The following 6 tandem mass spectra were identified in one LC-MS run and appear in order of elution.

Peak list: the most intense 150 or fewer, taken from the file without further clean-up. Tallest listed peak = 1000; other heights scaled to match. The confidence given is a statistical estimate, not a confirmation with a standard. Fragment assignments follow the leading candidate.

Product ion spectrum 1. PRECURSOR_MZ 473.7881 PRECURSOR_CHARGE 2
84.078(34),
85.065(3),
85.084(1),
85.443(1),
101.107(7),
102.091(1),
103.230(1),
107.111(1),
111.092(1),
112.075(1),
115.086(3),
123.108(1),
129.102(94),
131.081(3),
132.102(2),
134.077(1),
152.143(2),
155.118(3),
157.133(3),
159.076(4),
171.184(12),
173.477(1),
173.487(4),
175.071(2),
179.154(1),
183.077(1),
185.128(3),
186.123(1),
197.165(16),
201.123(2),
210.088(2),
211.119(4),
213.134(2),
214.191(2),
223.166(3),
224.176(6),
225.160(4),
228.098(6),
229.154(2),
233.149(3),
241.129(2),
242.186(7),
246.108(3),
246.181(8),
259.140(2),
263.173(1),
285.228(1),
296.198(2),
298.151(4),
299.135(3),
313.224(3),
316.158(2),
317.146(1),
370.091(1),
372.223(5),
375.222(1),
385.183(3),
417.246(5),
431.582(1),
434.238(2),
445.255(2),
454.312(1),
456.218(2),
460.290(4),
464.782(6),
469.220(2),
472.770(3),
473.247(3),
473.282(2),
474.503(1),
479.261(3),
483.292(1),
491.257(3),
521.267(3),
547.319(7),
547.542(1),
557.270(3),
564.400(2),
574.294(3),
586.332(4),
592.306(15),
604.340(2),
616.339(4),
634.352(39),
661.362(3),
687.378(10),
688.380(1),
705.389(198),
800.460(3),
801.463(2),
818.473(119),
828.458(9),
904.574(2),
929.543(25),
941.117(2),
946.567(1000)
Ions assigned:
132.102,y1
233.149,y2
460.290,y4
547.319,y5
634.352,y6
705.389,y7
818.473,y8
242.186,b2
313.224,b3
372.223,y3-NH3
616.339,y6-H2O
687.378,y7-H2O
800.460,y8-H2O
224.176,b2-H2O
225.160,b2-NH3
296.198,b3-NH3
101.107,a1
214.191,a2
285.228,a3
464.782,p-H2O^2
946.567,p
228.098,ASS-H2O internal
246.108,ASS internal
317.146,ASSA internal
688.380,y7-H2O iso1
801.463,y8-H2O iso1
Possible peptides: {"KLASSARTL": "90%"}
Modified residues: none
Precursor error: +1.0 ppm
Backbone bonds with an ion: 7 of 8
Protein: Zinc finger SWIM domain-containing protein 6 (ZSWIM6, Q9HCJ5)
Measured neutral mass: 945.562 Da

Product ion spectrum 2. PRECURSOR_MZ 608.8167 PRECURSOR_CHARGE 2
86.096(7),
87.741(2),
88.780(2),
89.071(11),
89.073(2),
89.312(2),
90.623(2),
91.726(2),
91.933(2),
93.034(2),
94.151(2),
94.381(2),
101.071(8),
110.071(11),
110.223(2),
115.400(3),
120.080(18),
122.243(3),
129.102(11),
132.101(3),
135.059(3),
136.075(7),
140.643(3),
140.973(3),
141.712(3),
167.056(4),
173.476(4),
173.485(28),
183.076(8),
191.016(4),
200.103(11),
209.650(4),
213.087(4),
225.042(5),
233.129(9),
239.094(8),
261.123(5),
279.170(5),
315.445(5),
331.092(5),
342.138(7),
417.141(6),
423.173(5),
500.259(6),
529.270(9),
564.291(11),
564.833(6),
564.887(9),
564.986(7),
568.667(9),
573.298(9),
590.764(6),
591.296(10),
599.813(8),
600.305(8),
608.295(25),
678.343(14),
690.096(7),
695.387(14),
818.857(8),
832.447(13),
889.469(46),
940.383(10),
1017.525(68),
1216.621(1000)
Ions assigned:
132.101,y1
279.170,y2
695.387,y5
832.447,y6
889.469,y7
1017.525,y8
573.298,y9^2
200.103,b2
678.343,b6
183.076,b2-NH3
599.813,p-H2O^2
600.305,p-NH3^2
1216.621,p
86.096,immonium L/I
101.071,immonium Q
110.071,immonium H
120.080,immonium F
136.075,immonium Y
Possible peptides: {"AQQGHRPYFL": "99%"}
Modified residues: none
Precursor error: +3.2 ppm
Backbone bonds with an ion: 8 of 9
Protein: Ribosomal RNA processing protein 36 homolog (RRP36, Q96EU6)
Measured neutral mass: 1215.619 Da

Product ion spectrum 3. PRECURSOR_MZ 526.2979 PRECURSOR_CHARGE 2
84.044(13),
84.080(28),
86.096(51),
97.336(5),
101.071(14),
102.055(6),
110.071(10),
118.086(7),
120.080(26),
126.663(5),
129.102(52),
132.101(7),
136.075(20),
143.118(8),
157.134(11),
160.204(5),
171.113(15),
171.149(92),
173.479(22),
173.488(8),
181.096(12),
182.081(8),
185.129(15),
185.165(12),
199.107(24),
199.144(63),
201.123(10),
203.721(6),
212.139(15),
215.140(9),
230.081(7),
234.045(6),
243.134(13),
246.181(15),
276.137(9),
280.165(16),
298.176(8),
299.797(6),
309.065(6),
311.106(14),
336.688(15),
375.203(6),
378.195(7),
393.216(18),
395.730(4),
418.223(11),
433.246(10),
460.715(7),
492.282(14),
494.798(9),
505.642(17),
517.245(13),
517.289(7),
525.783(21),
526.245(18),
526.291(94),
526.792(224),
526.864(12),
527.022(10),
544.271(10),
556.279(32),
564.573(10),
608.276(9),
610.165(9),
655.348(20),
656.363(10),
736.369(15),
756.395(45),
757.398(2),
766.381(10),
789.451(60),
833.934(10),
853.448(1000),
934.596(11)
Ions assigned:
118.086,y1
246.181,y2
393.216,y3
556.279,y4
655.348,y5
756.395,y6
853.448,y7
199.144,b2
375.203,y3-H2O
492.282,y4-CH4SO
789.451,y7-CH4SO
418.223,y7-H2O^2
171.149,a2
517.289,p-H2O^2
171.113,PT-CO internal
181.096,PT-H2O internal
199.107,PT internal
201.123,TV internal
276.137,M(ox)K internal
280.165,VPT-H2O internal
298.176,VPT internal
311.106,YM(ox) internal
608.276,PTVYM(ox) internal
736.369,PTVYM(ox)K internal
84.080,immonium K-NH3
136.075,immonium Y
757.398,y6 iso1
Possible peptides: {"VVPTVYM(ox)KV": "99%"}
Modified residues: oxidation on M7
Precursor error: +2.7 ppm
Backbone bonds with an ion: 7 of 8
Protein: Endoplasmic reticulum-Golgi intermediate compartment protein 3 (ERGIC3, Q9Y282)
Measured neutral mass: 1050.581 Da

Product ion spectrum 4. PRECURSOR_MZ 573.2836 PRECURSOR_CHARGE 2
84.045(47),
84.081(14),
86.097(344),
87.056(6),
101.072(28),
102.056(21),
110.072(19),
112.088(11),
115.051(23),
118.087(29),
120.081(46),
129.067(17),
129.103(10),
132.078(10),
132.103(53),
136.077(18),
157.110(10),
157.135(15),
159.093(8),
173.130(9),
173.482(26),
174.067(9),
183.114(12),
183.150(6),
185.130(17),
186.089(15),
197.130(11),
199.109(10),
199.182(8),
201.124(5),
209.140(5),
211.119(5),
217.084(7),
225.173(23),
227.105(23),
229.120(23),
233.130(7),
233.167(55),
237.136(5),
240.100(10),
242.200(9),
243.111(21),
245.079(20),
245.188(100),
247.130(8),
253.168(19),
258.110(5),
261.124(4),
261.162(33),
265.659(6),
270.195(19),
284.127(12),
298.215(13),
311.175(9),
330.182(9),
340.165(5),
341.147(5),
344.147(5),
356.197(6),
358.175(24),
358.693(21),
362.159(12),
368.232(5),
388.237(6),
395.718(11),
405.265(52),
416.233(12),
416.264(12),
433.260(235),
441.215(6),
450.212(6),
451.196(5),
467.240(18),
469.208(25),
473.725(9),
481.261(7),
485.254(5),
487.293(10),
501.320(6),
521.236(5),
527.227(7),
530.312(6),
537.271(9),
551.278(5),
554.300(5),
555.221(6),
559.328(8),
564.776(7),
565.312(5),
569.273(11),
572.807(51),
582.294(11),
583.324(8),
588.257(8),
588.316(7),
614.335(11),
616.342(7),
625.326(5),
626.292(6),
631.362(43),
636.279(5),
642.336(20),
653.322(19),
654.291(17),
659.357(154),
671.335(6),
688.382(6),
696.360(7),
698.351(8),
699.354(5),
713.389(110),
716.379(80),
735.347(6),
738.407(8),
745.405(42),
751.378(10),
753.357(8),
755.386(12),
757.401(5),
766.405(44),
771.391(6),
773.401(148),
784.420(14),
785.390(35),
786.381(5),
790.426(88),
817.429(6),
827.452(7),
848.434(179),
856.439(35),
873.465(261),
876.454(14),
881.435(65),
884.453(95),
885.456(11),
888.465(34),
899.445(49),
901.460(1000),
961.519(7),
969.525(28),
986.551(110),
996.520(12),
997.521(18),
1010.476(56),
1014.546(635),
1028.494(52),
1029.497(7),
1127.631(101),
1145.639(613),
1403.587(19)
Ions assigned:
118.087,y1
247.130,y2
362.159,y3
817.429,y6
888.465,y7
258.110,b2
485.254,b4
671.335,b5
784.420,b6
899.445,b7
1028.494,b8
229.120,y2-H2O
344.147,y3-H2O
240.100,b2-H2O
467.240,b4-H2O
653.322,b5-H2O
766.405,b6-H2O
881.435,b7-H2O
1010.476,b8-H2O
102.056,a1
564.776,p-NH3^2
84.045,immonium E-H2O
86.097,immonium L/I
101.072,immonium Q
112.088,immonium R-NH3
159.093,immonium W
1029.497,b8 iso1
Possible peptides: {"EQARWLDEV": "90%"}
Modified residues: none
Precursor error: +1.2 ppm
Backbone bonds with an ion: 7 of 8
Protein: Lysine-specific demethylase 5C (KDM5C, P41229)
Measured neutral mass: 1144.553 Da
Probable second peptide in the scan: RLYPEGGQLL [z=2] - y1 132.103, y2 245.188, b2 270.195, b3 433.260, y5 487.293, b4 530.312, b5 659.357, y7 713.389, b6 716.379, b7 773.401, y8 876.454, b8 901.460, b9 1014.546

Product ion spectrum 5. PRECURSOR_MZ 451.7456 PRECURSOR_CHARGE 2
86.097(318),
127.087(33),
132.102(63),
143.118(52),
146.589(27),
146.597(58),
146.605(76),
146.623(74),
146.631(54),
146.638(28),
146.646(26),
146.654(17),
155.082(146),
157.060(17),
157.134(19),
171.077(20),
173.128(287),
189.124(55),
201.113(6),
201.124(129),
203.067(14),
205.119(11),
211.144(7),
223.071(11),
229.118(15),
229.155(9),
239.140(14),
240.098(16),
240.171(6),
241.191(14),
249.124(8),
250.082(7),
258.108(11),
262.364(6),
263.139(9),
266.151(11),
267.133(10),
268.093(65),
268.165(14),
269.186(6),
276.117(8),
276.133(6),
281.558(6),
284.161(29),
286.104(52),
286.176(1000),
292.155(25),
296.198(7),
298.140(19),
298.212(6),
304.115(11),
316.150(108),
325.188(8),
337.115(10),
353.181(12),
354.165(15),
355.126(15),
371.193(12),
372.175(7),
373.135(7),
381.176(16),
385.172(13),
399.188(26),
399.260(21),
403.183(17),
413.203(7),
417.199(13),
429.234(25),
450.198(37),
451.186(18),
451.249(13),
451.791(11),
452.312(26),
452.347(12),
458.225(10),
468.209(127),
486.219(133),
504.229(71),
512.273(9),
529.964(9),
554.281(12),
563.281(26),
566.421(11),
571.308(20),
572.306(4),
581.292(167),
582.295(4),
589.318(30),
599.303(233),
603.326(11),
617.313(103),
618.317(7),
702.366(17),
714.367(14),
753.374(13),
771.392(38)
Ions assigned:
132.102,y1
189.124,y2
286.176,y3
399.260,y4
702.366,y7
201.124,b2
316.150,b3
403.183,b4
504.229,b5
617.313,b6
714.367,b7
771.392,b8
268.165,y3-H2O
298.140,b3-H2O
385.172,b4-H2O
486.219,b5-H2O
599.303,b6-H2O
753.374,b8-H2O
173.128,a2
589.318,a6
127.087,PG-CO internal
155.082,PG internal
203.067,DS internal
211.144,IP internal
229.118,LD internal
286.104,DST-H2O internal
304.115,DST internal
417.199,LDST internal
86.097,immonium L/I
618.317,b6 iso1
Possible peptides: {"SLDSTIPGI": "99%"}
Modified residues: none
Precursor error: +1.1 ppm
Backbone bonds with an ion: 7 of 8
Protein: Protein LYRIC (MTDH, Q86UE4)
Measured neutral mass: 901.477 Da

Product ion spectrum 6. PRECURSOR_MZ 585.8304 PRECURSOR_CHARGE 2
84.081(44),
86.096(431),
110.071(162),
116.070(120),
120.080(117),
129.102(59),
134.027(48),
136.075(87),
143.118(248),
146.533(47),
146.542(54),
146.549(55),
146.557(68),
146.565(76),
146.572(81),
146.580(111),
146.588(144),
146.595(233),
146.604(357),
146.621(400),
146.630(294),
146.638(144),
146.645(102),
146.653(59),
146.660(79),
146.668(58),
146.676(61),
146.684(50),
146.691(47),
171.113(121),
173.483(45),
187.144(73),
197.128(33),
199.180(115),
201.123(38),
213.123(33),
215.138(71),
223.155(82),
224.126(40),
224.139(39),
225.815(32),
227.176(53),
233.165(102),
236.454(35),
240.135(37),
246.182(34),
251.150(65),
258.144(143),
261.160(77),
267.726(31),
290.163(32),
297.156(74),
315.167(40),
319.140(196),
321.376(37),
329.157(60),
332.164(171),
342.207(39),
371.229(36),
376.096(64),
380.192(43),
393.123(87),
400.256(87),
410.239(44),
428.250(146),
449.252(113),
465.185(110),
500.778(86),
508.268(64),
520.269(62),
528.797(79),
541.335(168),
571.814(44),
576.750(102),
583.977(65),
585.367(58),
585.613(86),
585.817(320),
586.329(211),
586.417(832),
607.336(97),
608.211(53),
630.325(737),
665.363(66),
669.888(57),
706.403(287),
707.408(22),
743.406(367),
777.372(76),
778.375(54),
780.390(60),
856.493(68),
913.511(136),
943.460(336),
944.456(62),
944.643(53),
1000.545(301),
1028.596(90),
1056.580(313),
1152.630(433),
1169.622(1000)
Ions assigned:
319.140,y2
630.325,y5
743.406,y6
856.493,y7
913.511,y8
1000.545,y9
500.778,y9^2
171.113,b2
258.144,b3
315.167,b4
428.250,b5
541.335,b6
240.135,b3-H2O
297.156,b4-H2O
410.239,b5-H2O
143.118,a2
400.256,a5
371.229,LSGI internal
449.252,PTLH internal
86.096,immonium L/I
110.071,immonium H
136.075,immonium Y
Possible peptides: {"GLSGIIPTLHY": "99%"}
Modified residues: none
Precursor error: +1.5 ppm
Backbone bonds with an ion: 6 of 10
Protein: Adiponectin receptor protein 2 (ADIPOR2, Q86V24)
Measured neutral mass: 1169.646 Da

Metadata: The analysed material came from Homo sapiens. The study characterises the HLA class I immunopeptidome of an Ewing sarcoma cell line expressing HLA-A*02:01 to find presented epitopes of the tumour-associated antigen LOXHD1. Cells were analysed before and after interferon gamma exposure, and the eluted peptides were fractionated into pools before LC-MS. HLA-I complexes from SK-N-MC/HLA-A*02:01 cells were immunoprecipitated (bb7.2 then w6/32) and acid-eluted. Peptides were fractionated on monolithic C18 RP-HPLC into pools, then analysed label-free on an Orbitrap Fusion. Conditions of this sample: run type: fraction series; strain: SK-N-MC expressing HLA-A*02:01; material: cells; health: Ewing sarcoma; treatment: untreated; extract: HLA class I peptides (bb7.2 immunoprecipitation); fraction: 2. Digestion: none; peptides measured without protease treatment. Instrument | Orbitrap Fusion.